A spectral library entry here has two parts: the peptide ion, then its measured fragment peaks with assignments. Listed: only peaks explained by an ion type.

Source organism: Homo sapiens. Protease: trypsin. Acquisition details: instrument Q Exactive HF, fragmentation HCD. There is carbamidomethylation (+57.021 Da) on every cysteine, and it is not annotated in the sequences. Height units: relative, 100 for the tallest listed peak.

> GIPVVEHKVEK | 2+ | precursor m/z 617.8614
	86.097  100% Imm-L/I
	102.056  23% Imm-E
	110.072  43% Imm-H
	129.103  69% y1-H2O
	130.086  13% y1-NH3
	143.118  41% a2
	147.113  18% y1
	171.113  12% b2
	258.144  20% y2-H2O
	276.155  12% y2
	296.197  12% int. PVV
	375.224  12% y3
	532.810  56% y9(2+)
	562.295  10% int. PVVEH
	690.396  17% int. PVVEHK
	751.407  10% y6-H2O
	769.420  26% y6
	868.489  71% y7
	967.555  14% y8
	1064.613  20% y9
Confidence: 0.99

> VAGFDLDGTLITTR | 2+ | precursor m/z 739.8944
	120.081  100% Imm-F
	143.118  27% a2
	171.113  32% b2
	175.120  24% y1
	177.102  6% int. GF-CO
	187.144  6% int. TL-CO
	197.128  11% int. TL-H2O
	200.139  6% a3
	201.124  19% int. DL-CO
	205.098  11% int. GF
	215.140  15% int. TL
	228.135  52% b3
	229.118  10% int. DL
	263.104  13% int. FD
	320.124  29% int. GFD
	377.216  29% y3
	391.161  15% int. AGFD
	603.385  6% y5
	761.454  88% y7
	876.479  75% y8
	989.568  32% y9
	1104.593  33% y10
	1251.652  6% y11
	1308.689  27% y12
	1379.708  6% y13
Confidence: 0.99